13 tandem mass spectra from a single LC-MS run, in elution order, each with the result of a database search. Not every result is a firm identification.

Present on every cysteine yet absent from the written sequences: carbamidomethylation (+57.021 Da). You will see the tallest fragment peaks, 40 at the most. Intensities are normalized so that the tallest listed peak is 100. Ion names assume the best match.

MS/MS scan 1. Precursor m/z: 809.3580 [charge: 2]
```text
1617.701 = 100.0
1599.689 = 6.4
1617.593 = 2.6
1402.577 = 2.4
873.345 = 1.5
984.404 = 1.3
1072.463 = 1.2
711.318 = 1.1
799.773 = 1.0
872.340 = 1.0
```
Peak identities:
mz,ion
872.340,y7
1072.463,y9 +SI
1402.577,y12 +TDN
1617.701,prec
Possible sequences:
  SKTDNSICEDASYK | toss-up, 60%
  other | toss-up, 40%
Observed mass: 1616.701 Da

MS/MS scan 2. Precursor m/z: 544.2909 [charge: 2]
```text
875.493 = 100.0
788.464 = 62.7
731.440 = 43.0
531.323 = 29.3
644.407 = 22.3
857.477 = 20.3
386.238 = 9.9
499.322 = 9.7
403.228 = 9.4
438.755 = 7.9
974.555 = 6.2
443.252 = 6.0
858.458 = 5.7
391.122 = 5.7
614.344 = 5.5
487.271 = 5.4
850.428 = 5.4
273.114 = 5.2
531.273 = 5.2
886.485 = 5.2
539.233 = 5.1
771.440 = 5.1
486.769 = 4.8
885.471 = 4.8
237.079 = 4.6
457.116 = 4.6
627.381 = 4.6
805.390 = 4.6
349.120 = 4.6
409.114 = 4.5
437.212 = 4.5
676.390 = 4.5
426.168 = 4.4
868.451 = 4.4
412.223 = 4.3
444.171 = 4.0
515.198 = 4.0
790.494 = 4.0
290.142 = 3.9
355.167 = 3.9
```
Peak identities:
mz,ion
290.142,y2 +DR
403.228,y3 +I
531.323,y4 +K
644.407,y5 +I
731.440,y6 +S
788.464,y7 +G
875.493,y8 +S
444.171,b5
273.114,y2-NH3
627.381,y5-NH3
771.440,y7-NH3
857.477,y8-H2O
858.458,y8-NH3
386.238,int(GSIK)
Possible sequences:
  DPSGSIKIDR | near certain, 99%
Modified residues: none
Precursor error: +0.3 ppm
Observed mass: 1086.567 Da

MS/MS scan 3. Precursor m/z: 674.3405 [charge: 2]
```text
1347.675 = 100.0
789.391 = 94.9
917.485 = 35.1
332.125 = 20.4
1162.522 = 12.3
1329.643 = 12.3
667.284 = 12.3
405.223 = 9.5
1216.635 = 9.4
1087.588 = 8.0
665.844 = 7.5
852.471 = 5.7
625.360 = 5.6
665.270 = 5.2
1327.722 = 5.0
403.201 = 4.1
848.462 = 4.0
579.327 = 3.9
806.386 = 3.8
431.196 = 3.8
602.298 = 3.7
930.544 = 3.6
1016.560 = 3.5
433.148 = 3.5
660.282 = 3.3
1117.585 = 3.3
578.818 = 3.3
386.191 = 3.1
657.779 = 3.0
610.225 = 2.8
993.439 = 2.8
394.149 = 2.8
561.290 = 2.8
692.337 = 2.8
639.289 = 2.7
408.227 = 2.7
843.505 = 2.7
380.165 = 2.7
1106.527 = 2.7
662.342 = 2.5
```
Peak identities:
mz,ion
405.223,y3 +MVR
692.337,y6 +ATD
789.391,y7 +P
917.485,y8 +K
1016.560,y9 +V
1087.588,y10 +A
1216.635,y11 +E
332.125,b3 +MEA
431.196,b4 +V
386.191,y7-H2O^2
403.201,a4
1347.675,prec
Possible sequences:
  MEAVKPATDMVR | near certain, 99%
Modified residues: none
Precursor error: -1.6 ppm
Observed mass: 1346.666 Da

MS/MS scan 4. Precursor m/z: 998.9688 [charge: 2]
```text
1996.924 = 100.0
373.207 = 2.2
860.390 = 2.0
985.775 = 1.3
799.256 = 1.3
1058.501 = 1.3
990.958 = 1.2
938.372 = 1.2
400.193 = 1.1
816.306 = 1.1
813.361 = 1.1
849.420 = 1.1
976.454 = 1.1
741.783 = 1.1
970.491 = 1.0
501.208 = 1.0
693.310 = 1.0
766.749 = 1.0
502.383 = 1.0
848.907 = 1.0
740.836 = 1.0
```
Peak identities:
mz,ion
373.207,y3 +PEK
938.372,b7-NH3
1996.924,prec
Possible sequences:
  WDQQYPHQHIYQPEK | toss-up, 60%
  other | toss-up, 40%
Observed mass: 1995.923 Da

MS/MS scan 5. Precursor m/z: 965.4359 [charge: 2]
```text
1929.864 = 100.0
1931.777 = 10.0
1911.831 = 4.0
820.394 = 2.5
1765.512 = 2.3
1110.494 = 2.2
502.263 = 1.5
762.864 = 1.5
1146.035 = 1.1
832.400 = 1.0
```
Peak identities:
mz,ion
502.263,y5
832.400,y8 +GCL
1110.494,y10 +DY
820.394,b7
1929.864,prec
Possible sequences:
  YENGDKIDYGCLSGPNK | toss-up, 60%
  other | toss-up, 40%
Observed mass: 1928.857 Da

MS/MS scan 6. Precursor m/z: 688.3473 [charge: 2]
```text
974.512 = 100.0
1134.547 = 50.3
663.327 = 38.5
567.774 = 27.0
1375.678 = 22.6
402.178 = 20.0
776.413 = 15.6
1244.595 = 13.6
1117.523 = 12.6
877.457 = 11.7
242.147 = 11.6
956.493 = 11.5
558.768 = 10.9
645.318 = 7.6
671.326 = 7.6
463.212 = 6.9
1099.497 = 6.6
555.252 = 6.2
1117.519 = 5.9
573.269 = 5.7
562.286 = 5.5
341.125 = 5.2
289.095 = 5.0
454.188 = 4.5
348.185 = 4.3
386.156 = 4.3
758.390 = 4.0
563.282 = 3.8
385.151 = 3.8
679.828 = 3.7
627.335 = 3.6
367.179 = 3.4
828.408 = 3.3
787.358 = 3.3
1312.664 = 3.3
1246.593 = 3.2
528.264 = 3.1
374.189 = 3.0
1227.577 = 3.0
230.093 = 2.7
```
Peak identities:
mz,ion
348.185,y3 +NSK
463.212,y4 +D
562.286,y5 +V
663.327,y6 +T
776.413,y7 +L
877.457,y8 +T
974.512,y9 +P
1134.547,y10 +C
567.774,y10^2
242.147,b2 +LQ
402.178,b3 +C
645.318,y6-H2O
758.390,y7-H2O
956.493,y9-H2O
1117.519,y10-NH3
558.768,y10-H2O^2
1244.595,y11-H2O
385.151,b3-NH3
374.189,a3
679.828,prec-NH3^2
1375.678,prec
289.095,int(QC)
627.335,int(PTLTVD)
Possible sequences:
  LQCPTLTVDNSK | near certain, 99%
Modified residues: only the fixed ones
Precursor error: -0.9 ppm
Observed mass: 1374.680 Da

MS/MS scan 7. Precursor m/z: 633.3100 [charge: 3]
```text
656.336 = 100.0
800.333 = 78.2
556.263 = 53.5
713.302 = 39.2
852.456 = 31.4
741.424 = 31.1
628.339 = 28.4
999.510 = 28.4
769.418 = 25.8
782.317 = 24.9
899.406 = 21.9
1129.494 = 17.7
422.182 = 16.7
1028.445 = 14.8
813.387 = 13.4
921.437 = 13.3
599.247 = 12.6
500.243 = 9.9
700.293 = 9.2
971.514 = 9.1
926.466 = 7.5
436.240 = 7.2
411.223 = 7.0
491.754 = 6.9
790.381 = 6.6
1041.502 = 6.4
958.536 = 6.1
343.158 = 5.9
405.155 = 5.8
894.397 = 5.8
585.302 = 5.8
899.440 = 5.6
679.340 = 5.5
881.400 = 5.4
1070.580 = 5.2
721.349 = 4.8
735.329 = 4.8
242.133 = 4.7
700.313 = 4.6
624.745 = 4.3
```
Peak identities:
mz,ion
422.182,y3 +CSR
713.302,y5 +YQ
800.333,y6 +S
899.406,y7 +V
1028.445,y8 +E
1129.494,y9 +T
500.243,b4
656.336,b6 +GV
769.418,b7 +I
999.510,b9 +TE
405.155,y3-NH3
782.317,y6-H2O
881.400,y7-H2O
852.456,b8-H2O
628.339,a6
741.424,a7
971.514,a9
Possible sequences:
  RDVEGVITEVSYQCSR | near certain, 99%
Modified residues: only the fixed ones
Precursor error: +4.3 ppm
Observed mass: 1896.908 Da

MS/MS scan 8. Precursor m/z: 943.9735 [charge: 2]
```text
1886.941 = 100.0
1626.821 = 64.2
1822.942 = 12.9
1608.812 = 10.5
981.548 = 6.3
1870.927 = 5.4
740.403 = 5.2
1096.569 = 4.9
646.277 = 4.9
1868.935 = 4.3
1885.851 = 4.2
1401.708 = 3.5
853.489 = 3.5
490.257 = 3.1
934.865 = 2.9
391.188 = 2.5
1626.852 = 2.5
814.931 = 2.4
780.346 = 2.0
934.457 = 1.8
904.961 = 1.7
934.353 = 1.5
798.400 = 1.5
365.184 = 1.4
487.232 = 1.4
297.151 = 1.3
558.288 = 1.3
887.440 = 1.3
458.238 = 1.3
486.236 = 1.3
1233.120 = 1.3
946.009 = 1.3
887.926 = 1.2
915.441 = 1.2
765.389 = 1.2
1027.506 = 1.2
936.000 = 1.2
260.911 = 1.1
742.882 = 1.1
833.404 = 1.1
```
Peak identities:
mz,ion
391.188,y3 +SER
490.257,y4 +V
740.403,y6 +HI
853.489,y7 +L
981.548,y8 +Q
1096.569,y9 +D
1401.708,y12 +ASF
765.389,y13^2 +Q
1626.821,y14 +P
887.440,y15^2 +M(ox)
486.236,b4
1608.812,y14-H2O
1886.941,prec
646.277,int(PQASFD)
Possible sequences:
  IM(ox)PQASFDQLHIVSER | near certain, 99%
Modified residues: oxidation on M2
Precursor error: -1.7 ppm
Observed mass: 1885.932 Da

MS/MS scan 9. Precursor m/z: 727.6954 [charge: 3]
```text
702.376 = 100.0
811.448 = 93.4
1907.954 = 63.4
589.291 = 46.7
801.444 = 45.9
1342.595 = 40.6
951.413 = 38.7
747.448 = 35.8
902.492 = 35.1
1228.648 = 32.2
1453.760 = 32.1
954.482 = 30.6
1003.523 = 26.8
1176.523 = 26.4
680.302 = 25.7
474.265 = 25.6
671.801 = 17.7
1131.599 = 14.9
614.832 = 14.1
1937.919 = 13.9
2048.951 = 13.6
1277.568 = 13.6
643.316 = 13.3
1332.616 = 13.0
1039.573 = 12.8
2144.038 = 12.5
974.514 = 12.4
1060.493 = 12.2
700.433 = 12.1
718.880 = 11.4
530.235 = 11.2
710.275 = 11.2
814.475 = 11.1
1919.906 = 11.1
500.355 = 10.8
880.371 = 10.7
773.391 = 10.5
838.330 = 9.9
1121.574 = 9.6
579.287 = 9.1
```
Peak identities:
mz,ion
500.355,y4
700.433,y6 +AE
814.475,y7 +N
974.514,y8 +C
1121.574,y9 +F
773.391,y13^2
1907.954,y16 +PQH
954.482,y16^2
1060.493,b9
Possible sequences:
  CLPQHPQQAFCNAEIVIR | very likely, 90%
Modified residues: only the fixed ones
Precursor error: +1.1 ppm
Observed mass: 2180.064 Da

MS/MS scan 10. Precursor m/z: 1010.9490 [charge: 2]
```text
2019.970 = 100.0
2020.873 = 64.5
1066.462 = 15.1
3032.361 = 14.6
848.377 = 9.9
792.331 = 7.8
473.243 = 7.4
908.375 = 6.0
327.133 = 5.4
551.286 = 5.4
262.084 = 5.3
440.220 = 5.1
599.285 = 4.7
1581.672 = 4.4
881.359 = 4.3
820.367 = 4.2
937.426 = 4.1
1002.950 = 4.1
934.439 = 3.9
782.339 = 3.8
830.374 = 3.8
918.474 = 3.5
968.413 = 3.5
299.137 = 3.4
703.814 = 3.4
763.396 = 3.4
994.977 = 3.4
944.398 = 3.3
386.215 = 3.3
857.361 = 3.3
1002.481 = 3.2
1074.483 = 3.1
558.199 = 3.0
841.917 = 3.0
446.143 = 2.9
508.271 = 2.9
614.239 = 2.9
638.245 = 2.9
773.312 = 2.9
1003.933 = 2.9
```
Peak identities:
mz,ion
386.215,y3 +PNR
473.243,y4 +S
937.426,y7 +WDY
1066.462,y8 +E
1581.672,y13
327.133,b2 +YY
440.220,b3 +I
782.339,y13-H2O^2
299.137,a2
Possible sequences:
  YYISAEEVEWDYSPNR | very likely, 90%
Modified residues: none
Precursor error: -0.8 ppm
Observed mass: 2019.883 Da

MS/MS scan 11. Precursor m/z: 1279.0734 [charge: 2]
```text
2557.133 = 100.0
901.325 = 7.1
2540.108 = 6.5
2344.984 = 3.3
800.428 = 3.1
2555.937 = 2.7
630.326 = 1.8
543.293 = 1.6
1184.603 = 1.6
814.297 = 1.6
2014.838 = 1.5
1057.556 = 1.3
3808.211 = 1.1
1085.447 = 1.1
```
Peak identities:
mz,ion
814.297,y6
901.325,y7 +S
1085.447,y9 +AI
2014.838,y18
2344.984,y21 +CGL
543.293,b5
630.326,b6 +S
800.428,b8 +GI
1184.603,b12
2557.133,prec
Possible sequences:
  VLCGLSGINAAQCQAISCCFDGR | very likely, 90%
Modified residues: only the fixed ones
Precursor error: -0.8 ppm
Observed mass: 2556.132 Da

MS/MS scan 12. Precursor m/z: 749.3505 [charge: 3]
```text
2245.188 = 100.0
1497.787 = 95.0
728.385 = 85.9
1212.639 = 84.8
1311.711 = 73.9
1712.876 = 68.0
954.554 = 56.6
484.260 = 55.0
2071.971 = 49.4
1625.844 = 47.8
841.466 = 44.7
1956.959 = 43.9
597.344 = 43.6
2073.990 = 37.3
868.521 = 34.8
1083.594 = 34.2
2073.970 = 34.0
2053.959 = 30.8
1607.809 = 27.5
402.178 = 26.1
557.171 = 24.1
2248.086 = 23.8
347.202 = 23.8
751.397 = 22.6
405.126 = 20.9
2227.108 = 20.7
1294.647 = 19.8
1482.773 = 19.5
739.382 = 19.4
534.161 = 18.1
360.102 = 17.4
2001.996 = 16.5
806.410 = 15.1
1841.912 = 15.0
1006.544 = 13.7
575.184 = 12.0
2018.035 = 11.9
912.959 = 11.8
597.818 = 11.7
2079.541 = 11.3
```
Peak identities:
mz,ion
347.202,y3 +TAR
484.260,y4 +H
597.344,y5 +L
728.385,y6 +M
841.466,y7 +L
954.554,y8 +L
1083.594,y9 +E
1212.639,y10 +E
1311.711,y11 +V
1497.787,y12 +W
1625.844,y13 +Q
1712.876,y14 +S
1841.912,y15 +E
1956.959,y16 +D
2071.971,y17 +D
405.126,b4
534.161,b5 +E
597.818,y10-H2O^2
912.959,y15-NH3^2
2053.959,y17-H2O
360.102,int(DDE)
402.178,int(SQW)
Possible sequences:
  SSDDESQWVEELLMLHTAR | near certain, 99%
Modified residues: none
Precursor error: -1.1 ppm
Protein match: SMB domain-containing protein (enpp2l, A0A8K9VCG4)
Observed mass: 2245.030 Da

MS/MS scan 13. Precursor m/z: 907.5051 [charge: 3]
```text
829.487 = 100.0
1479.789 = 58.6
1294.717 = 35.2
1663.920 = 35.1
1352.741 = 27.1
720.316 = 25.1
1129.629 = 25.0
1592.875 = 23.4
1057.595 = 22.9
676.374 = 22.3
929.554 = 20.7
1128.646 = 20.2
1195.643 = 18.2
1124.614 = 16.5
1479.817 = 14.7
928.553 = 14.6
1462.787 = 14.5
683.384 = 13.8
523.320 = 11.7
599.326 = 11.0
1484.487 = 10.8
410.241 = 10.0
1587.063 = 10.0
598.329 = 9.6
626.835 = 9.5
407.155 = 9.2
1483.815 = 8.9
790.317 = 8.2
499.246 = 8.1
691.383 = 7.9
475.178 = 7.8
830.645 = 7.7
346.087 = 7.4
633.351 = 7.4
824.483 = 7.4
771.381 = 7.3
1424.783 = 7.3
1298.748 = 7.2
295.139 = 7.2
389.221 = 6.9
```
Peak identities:
mz,ion
829.487,y7
928.553,y8 +V
1057.595,y9 +E
1128.646,y10 +A
1298.748,y12 +GI
407.155,b3 +DQY
1124.614,b10
1195.643,b11 +A
598.329,b11^2
1294.717,b12 +V
676.374,b13^2 +G
1479.789,b15 +AG
1592.875,b16 +I
1663.920,b17 +A
1352.741,y13-NH3
1462.787,b15-NH3
683.384,int(PMEIIV)
Possible sequences:
  DQYILLAHAVAVGAGIAEVPMEIIVK | very likely, 90%
Modified residues: none
Precursor error: -1.8 ppm
Observed mass: 2719.493 Da

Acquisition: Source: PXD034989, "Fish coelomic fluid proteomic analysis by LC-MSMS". The peptides result from digestion with trypsin. The data come from timsTOF Pro.